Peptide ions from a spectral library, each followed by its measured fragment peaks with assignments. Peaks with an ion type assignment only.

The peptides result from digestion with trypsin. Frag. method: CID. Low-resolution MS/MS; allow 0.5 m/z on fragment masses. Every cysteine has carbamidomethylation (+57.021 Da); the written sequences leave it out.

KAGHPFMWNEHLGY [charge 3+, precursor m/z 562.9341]
mz[919.24]=103 <y7 isotope>
mz[918.33]=240 <y7>
mz[779.96]=318 <y13++>
mz[732.21]=114 <y6>
mz[724.87]=213 <b12++>
mz[668.27]=102 <b11++>
mz[647.29]=1000 <y10++>
mz[618.16]=79 <y5>
mz[478.17]=473 <b8++>
mz[352.13]=114 <y3>
Probability: 0.99

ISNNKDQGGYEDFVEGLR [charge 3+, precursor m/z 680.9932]
mz[933.89]=216 <b17++>
mz[921.18]=875 <y16++>
mz[836.28]=417 <y7 isotope>
mz[835.25]=1000 <y7>
mz[734.73]=237 <b13++>
mz[720.32]=451 <y6>
mz[661.34]=656 <b12++>
mz[574.37]=194 <y5 isotope>
mz[573.26]=969 <y5>
mz[474.02]=907 <y4>
mz[345.20]=491 <y3>
Probability: 0.99